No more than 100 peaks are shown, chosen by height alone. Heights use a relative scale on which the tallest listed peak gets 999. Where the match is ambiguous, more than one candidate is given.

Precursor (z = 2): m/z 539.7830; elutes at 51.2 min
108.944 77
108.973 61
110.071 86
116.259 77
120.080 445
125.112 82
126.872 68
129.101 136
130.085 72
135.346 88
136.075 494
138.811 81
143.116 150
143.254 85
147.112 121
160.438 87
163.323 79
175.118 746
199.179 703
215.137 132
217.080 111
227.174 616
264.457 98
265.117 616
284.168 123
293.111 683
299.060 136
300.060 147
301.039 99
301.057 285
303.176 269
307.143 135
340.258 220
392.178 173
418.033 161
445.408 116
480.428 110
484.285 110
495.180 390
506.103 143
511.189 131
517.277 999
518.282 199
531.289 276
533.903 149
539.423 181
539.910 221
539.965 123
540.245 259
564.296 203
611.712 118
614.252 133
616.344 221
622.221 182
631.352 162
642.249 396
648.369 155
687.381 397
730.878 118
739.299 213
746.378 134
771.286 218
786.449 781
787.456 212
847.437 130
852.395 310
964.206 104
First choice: YEVAVPLC[Carbamidomethyl]K
ID confidence: 95%
Modifications: carbamidomethylation on C8
Theoretical neutral mass: 1077.5529 Da
Mass error: -1.3 ppm
Backbone bonds with an ion: 6 of 8
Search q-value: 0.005
Precursor neutral mass: 1077.551 Da
Annotated peaks: y1-H2O at 129.101 | y1-NH3 at 130.085 | imm(Y) at 136.075 | y1 at 147.112 | a2 at 265.117 | b2 at 293.111 | y2 at 307.143 | b3 at 392.178 | y4 at 517.277 | y4 13C at 518.282 | y5 at 616.344 | y6 at 687.381 | y7 at 786.449 | y7 13C at 787.456

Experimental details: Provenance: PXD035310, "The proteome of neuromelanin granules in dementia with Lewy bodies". Organism: Homo sapiens. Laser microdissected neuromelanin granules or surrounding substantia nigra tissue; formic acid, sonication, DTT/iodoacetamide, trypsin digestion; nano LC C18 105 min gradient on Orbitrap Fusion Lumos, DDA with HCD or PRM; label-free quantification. The proteins underwent trypsin digestion. Spectra from Orbitrap Fusion Lumos, fragmentation method HCD.